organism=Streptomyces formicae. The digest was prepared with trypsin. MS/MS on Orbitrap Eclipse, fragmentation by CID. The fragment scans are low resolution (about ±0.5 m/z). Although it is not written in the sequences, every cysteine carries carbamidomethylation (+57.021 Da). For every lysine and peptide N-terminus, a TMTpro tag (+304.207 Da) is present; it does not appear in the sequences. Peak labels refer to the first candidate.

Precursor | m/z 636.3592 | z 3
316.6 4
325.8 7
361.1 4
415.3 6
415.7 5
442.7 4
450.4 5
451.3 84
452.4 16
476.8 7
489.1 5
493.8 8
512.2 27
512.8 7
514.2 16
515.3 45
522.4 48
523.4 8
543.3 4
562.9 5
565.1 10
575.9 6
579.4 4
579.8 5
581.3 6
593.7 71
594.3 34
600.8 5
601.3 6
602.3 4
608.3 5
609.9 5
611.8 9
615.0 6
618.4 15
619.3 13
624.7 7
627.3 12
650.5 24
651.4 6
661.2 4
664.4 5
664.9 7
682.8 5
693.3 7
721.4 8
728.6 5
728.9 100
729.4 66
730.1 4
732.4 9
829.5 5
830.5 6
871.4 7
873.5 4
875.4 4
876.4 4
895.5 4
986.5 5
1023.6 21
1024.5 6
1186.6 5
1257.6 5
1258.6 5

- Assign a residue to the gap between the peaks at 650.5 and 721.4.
  Here the gap is 70.9, a match for alanine (A) with its residue mass of 71.0.

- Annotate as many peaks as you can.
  {"y3++": 325.8, "y5++": 442.7, "y1": 451.3, "y1 isotope": 452.4, "b6++": 476.8, "b7++": 512.2, "y2": 522.4, "y2 isotope": 523.4, "b8++": 593.7, "y3": 650.5, "y3 isotope": 651.4, "b10++": 693.3, "y4": 721.4, "b11++": 728.9, "b4": 732.4, "b5": 895.5, "b7": 1023.6, "b7 isotope": 1024.5, "b8": 1186.6, "b9": 1257.6}

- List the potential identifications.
  WGIAYGAYAQAK (0.99)

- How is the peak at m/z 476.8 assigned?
  The peak at m/z 476.8 comes from b6++, that is, the first 6 residues (WGIAYG), charge 2+.

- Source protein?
  Butyryl-CoA dehydrogenase (KY5_2914c, A0A291Q8H4), residues 250 to 261.

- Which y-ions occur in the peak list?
  y1, y2, y3, y4 and y5.